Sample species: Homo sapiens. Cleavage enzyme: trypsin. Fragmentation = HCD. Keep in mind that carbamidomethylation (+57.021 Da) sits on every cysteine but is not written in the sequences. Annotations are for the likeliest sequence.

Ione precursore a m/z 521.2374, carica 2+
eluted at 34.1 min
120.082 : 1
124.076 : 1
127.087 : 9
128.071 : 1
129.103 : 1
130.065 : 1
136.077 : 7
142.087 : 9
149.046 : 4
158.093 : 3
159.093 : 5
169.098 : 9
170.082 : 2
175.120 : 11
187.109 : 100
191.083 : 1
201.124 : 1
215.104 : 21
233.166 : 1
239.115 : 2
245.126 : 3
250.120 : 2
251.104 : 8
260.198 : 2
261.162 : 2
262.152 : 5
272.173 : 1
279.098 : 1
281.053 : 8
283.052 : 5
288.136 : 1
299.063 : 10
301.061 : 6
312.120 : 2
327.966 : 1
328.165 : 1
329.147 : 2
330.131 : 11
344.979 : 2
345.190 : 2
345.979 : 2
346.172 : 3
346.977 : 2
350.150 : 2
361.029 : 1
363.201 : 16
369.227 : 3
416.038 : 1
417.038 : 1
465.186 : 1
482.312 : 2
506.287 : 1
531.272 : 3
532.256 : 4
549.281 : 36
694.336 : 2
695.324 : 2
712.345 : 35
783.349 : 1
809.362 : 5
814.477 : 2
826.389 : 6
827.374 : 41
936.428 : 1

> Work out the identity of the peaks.
175.120  y_1 +R
262.152  y_2 +S
363.201  y_3 +T
549.281  y_4 +W
712.345  y_5 +Y
827.374  y_6 +N(+0.98)
215.104  b_2 +DV
330.131  b_3 +N(+0.98)
158.093  y_1-NH3
245.126  y_2-NH3
345.190  y_3-H2O
346.172  y_3-NH3
531.272  y_4-H2O
532.256  y_4-NH3
694.336  y_5-H2O
695.324  y_5-NH3
809.362  y_6-H2O
312.120  b_3-H2O
187.109  a_2
251.104  int N(+0.98)Y-CO
279.098  int N(+0.98)Y
288.136  int WT
350.150  int YW
136.077  immonium Y
159.093  immonium W

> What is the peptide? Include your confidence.
  DVN(+0.98)YWTSR: almost certain, 99%

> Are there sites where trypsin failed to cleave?
Count: 0.

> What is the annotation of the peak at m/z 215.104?
m/z 215.104 represents b_2, namely the first 2 residues (DV), charge 1+.